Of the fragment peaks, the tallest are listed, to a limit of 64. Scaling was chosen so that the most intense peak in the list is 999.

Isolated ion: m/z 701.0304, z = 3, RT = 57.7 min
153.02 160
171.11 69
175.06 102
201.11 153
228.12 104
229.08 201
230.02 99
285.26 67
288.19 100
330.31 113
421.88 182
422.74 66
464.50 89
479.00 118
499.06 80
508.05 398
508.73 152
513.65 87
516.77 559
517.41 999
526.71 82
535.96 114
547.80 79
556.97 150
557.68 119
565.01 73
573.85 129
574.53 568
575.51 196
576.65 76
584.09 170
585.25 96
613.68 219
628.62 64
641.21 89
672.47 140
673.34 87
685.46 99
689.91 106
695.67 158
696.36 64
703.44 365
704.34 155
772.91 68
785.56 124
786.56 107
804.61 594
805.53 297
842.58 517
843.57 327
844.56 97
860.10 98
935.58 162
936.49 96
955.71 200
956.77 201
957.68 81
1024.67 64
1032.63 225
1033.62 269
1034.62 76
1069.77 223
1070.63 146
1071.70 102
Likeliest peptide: AIRESDLGLNPMTEGQTIR, 0.99
Cleavages seen: 14 of 18
Protein: Ribosome-recycling factor (frr, A9W4H6)
Protein's organism: Methylorubrum extorquens
Precursor neutral mass: 2100.069 Da
Residues the ladder does not order: A1-R3, E4-S5, Q16-T17
Peak identities: 171.11 -> b3²⁺; 175.06 -> y1; 288.19 -> y2; 421.88 -> b8²⁺; 508.05 -> y9-H2O²⁺; 516.77 -> y9²⁺; 517.41 -> y4; 565.01 -> y10-H2O²⁺; 573.85 -> y10²⁺; 574.53 -> y5; 575.51 -> y5+i; 584.09 -> b11²⁺; 672.47 -> b6; 685.46 -> y6-H2O; 703.44 -> y6; 704.34 -> y6+i; 772.91 -> y14²⁺; 785.56 -> b7; 804.61 -> y7; 805.53 -> y7+i; 842.58 -> b8; 843.57 -> b8+i; 935.58 -> y8; 936.49 -> y8+i; 955.71 -> b9; 1032.63 -> y9; 1069.77 -> b10; 1070.63 -> b10+i

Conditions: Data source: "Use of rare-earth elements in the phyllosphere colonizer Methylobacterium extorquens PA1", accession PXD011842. Sample: Methylorubrum extorquens PA1. The sample: strain: PA1; material: bacterial cells. Digestion enzyme: trypsin. Instrument: Orbitrap Fusion (fragmentation by HCD). Fragment m/z values are accurate only to about 0.5.